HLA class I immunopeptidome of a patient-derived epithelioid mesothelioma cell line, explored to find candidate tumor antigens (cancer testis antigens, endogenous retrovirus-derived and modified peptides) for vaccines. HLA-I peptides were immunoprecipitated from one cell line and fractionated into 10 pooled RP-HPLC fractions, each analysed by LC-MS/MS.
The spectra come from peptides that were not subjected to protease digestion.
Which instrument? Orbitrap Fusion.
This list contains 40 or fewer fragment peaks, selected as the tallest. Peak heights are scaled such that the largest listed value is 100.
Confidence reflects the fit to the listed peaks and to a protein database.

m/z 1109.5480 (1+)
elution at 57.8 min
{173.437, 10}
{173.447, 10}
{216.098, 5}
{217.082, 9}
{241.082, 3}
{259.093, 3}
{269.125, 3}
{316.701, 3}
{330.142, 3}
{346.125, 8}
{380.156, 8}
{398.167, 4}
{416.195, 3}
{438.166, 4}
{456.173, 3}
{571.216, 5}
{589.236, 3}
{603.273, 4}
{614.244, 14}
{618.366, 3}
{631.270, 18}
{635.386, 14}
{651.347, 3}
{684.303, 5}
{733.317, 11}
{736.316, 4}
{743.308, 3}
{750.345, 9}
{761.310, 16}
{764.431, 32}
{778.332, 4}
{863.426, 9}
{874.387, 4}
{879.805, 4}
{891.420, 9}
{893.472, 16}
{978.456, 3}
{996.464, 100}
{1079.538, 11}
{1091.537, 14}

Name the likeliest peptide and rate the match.
SEEERFISI
Probability: 0.99

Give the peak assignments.
mz,ion
635.39,y5
764.43,y6 +E
893.47,y7 +E
217.08,b2 +SE
346.13,b3 +E
631.27,b5 +ER
778.33,b6 +F
891.42,b7 +I
978.46,b8 +S
618.37,y5-17
614.24,b5-17
761.31,b6-17
874.39,b7-17
603.27,a5
750.35,a6
863.43,a7
1091.54,precursor-18
241.08,int. EE-18
259.09,int. EE

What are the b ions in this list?
b2, b3, b5, b6, b7 and b8.

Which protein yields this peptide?
NHS-like protein 1 (NHSL1, Q5SYE7), residues 167 to 175.

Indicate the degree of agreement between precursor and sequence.
Expected m/z 1109.5473; deviation +0.6 ppm.